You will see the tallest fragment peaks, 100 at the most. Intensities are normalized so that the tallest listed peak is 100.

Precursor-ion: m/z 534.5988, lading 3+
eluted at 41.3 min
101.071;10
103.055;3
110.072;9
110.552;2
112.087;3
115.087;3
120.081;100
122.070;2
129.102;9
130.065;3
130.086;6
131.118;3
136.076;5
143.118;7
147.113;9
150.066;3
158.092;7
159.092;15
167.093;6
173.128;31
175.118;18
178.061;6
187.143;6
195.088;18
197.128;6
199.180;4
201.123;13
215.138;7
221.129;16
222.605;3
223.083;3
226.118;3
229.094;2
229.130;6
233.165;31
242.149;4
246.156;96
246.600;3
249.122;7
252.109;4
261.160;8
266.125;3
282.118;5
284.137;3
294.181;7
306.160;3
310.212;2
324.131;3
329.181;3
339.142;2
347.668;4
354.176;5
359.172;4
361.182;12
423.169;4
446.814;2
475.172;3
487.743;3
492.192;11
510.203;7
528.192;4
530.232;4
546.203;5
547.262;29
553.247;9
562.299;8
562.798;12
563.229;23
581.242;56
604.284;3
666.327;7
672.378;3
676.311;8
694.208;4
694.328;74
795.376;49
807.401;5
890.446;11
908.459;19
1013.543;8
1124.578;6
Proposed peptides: {"GHGGGGSAILTFWDAR": "near certain"}
Molecular formula: C71H104N22O21
Precursor error: -0.0 ppm
Matched intensity: 72%
Bond coverage: 12 of 15
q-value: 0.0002
Protein: Alpha-amylase (LOC100136478, A0ABM3EGJ1)
Residues: 320-335
Organism: Salmo salar
Neutral mass: 1600.775 Da
Residues the ladder does not order: G1-H2
Interpreted peaks:
110.072  H immonium
112.087  R-NH3 immonium
120.081  F immonium
158.092  y1-NH3
159.092  W immonium
167.093  a2
175.118  y1
187.143  int. LT-CO
195.088  b2
197.128  int. LT-H2O
215.138  int. LT
221.129  int. TF-CO
229.094  int. GGGG
229.130  y2-NH3
246.156  y2
246.600  b7-H2O++
249.122  int. TF
252.109  b3
282.118  b8-H2O++
329.181  int. GSAI
347.668  b9++
361.182  y3
423.169  b6
492.192  b7-H2O
510.203  b7
530.232  y4-NH3
547.262  y4
553.247  a8
563.229  b8-H2O
581.242  b8
666.327  a9
676.311  b9-H2O
694.328  b9
795.376  y6
807.401  b10
890.446  b11-H2O
908.459  b11

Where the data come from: This sample is of Salmo salar origin. The sample: material: blood serum. Proteins were cut into peptides with trypsin. Instrument: Q Exactive, HCD.